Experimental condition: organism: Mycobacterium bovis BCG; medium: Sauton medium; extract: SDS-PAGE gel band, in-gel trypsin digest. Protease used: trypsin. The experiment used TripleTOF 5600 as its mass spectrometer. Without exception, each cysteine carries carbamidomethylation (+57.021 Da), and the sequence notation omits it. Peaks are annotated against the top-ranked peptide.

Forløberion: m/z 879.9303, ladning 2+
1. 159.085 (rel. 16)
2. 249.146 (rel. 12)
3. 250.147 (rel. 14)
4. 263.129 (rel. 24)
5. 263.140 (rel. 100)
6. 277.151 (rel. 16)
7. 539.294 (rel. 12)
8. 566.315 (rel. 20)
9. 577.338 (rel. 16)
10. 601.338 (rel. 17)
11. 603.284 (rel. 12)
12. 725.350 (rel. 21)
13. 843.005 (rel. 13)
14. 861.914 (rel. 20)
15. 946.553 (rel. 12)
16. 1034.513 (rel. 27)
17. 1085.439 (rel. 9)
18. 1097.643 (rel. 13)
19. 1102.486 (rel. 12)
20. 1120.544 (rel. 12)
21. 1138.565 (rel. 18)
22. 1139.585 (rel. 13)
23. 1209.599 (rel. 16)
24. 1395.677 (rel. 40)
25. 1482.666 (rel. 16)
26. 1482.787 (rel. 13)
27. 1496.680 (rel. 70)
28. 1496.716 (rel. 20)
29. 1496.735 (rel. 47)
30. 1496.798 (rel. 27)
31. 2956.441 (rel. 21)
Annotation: 263.140 y2; 1395.677 b11; 1034.513 b8; 725.350 y6; 1496.716 b12; 1138.565 y9; 1209.599 y10; 277.151 b2; 1482.666 y12; 1139.585 y9 iso1; 603.284 b5-H2O; 1120.544 y9-H2O
Top candidate: LYSWAQERPYTTPF
Confidence in the match: 90%
Modified residues: none
Formula: C84H115N19O23
Error: +2.7 ppm
Share of listed intensity explained: 45%
Cleavages seen: 6 of 13
Neutral mass: 1757.846 Da
Peptide ends: one end was not made by the enzyme